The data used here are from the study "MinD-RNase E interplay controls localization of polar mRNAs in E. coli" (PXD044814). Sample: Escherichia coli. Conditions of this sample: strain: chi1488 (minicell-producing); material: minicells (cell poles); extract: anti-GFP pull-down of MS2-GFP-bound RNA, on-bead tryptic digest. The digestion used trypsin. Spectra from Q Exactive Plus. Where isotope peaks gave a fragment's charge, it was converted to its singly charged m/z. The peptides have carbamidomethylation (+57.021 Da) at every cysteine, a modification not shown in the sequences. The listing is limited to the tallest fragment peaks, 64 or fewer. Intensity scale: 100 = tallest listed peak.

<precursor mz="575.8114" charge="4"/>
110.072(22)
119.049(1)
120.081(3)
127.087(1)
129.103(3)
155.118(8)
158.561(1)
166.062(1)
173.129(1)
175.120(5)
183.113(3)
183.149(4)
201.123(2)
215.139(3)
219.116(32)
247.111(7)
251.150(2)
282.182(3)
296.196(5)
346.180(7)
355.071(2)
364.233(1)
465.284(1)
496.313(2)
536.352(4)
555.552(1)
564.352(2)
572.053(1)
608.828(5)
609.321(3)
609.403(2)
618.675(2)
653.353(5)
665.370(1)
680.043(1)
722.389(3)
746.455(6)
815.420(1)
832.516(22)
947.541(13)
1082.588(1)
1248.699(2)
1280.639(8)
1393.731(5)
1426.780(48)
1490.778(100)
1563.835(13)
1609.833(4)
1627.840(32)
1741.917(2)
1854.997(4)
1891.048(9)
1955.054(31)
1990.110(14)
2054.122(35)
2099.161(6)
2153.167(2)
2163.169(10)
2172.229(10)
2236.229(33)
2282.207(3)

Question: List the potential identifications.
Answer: M[Oxidation]VVTLIHPIAM[Oxidation]DDGLRFAIR
Confidence: very strong
Lower-ranked matches: n/a

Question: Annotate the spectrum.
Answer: 175.120 is y_1 +R | 832.516 is y_7 | 947.541 is y_8 +D | 1280.639 is y_11 +AM[Oxidation]D | 1393.731 is y_12 +I | 1490.778 is y_13 +P | 1627.840 is y_14 +H | 618.675 is y_16^3 +LI | 1955.054 is y_17 +T | 2054.122 is y_18 +V | 247.111 is b_2 +M[Oxidation]V | 346.180 is b_3 +V | 1426.780 is y_13-CH4SO | 1563.835 is y_14-CH4SO | 1609.833 is y_14-H2O | 1891.048 is y_17-CH4SO | 183.113 is b_2-CH4SO | 282.182 is b_3-CH4SO | 496.313 is b_5-CH4SO | 746.455 is b_7-CH4SO | 219.116 is a_2 | 173.129 is VT-CO internal | 201.123 is VT internal | 215.139 is TL internal | 251.150 is IH internal | 364.233 is LIH internal | 465.284 is TLIH internal | 110.072 is imm. H | 120.081 is imm. F

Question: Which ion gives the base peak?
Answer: m/z 1490.778, ion y_13, the last 13 residues (PIAMDDGLRFAIR), charge 1+.

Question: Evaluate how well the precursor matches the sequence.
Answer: The expected m/z is 575.8118, making the error -0.7 ppm.

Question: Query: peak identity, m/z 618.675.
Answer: The ion y_16^3 accounts for m/z 618.675: the last 16 residues (LIHPIAMDDGLRFAIR), charge 3+.

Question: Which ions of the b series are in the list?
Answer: b2 and b3.